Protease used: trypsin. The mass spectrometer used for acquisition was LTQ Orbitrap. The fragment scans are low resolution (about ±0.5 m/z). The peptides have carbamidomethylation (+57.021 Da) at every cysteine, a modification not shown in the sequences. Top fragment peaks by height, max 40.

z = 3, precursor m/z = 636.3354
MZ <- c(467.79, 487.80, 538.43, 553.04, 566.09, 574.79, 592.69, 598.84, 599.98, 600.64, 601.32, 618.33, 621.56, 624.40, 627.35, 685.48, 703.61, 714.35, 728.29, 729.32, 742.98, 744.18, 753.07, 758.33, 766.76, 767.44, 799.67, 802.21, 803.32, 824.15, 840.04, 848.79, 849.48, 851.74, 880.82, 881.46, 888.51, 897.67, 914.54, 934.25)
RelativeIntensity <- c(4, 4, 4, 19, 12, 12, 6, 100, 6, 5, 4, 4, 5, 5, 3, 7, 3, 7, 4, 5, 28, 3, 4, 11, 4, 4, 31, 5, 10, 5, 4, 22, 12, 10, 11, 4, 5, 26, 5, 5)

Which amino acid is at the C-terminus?
K (lysine).

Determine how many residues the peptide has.
A total of 17 residues.

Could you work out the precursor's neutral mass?
1905.984 Da, from (m/z − 1.00728) × 3.

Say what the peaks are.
{"538.43": "y4", "553.04": "y9++", "714.35": "y12++", "742.98": "y13++", "799.67": "y14++", "848.79": "y15++", "897.67": "y16++", "598.84": "y16+++", "803.32": "b8", "685.48": "b13++", "880.82": "b16++"}

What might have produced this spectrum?
IPVLGHADGICHVYIDK - confident, 99%

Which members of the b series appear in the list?
b8, b13 and b16.